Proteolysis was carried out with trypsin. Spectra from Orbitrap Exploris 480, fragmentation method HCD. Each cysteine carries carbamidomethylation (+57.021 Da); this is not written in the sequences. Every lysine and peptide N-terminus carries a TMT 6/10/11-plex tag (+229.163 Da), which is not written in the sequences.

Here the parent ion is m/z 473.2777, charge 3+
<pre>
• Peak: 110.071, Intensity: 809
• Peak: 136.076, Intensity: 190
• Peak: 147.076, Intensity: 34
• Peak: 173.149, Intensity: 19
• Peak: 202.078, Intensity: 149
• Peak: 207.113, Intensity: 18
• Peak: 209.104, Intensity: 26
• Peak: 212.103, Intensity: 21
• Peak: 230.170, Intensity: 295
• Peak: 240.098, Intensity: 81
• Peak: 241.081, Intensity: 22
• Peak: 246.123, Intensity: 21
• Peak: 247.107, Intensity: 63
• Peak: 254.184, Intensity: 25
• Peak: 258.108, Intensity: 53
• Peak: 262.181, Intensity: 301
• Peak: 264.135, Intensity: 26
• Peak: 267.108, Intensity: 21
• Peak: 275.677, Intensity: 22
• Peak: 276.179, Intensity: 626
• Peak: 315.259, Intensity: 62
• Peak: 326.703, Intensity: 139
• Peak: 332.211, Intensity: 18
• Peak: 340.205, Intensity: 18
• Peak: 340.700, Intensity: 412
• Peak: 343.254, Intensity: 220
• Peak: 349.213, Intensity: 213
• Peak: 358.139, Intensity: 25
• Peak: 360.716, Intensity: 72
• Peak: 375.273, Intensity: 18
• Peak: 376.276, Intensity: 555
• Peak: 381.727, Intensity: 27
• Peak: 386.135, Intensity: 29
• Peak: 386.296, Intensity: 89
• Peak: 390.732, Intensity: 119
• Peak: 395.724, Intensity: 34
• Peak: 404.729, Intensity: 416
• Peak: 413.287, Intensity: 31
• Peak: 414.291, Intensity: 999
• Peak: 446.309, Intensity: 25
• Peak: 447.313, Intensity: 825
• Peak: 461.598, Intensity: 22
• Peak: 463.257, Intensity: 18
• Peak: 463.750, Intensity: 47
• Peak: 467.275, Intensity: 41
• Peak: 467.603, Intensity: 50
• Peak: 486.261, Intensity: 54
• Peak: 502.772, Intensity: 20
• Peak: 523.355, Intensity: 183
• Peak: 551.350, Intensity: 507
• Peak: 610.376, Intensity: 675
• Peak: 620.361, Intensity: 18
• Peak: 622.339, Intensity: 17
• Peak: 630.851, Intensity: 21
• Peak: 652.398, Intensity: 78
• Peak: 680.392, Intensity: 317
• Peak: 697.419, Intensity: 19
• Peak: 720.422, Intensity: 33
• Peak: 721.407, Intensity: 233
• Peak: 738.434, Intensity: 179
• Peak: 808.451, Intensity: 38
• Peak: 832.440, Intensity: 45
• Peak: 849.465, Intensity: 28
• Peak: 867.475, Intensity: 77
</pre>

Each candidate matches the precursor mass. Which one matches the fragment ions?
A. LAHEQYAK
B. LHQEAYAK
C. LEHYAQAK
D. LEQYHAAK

Best fit: A
Ion types: b and y; matched: 15 for A, 7 for B, 4 for C and 4 for D.

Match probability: 0.99
Peak labels:
376.276: y1 +K
447.313: y2 +A
610.376: y3 +Y
738.434: y4 +Q
867.475: y5 +E
502.772: y6++ +H
343.254: b1 +L
414.291: b2 +A
551.350: b3 +H
276.179: b3++
680.392: b4 +E
340.700: b4++
808.451: b5 +Q
404.729: b5++
486.261: b6++ +Y
720.422: y4-H2O
721.407: y4-NH3
849.465: y5-H2O
395.724: b5-H2O++
315.259: a1
386.296: a2
523.355: a3
652.398: a4
467.275: prec-H2O+++
467.603: prec-NH3+++
209.104: internal-AH
240.098: internal-EQ-H2O
258.108: internal-EQ
267.108: internal-HE
110.071: H immonium
136.076: Y immonium
230.170: whole tag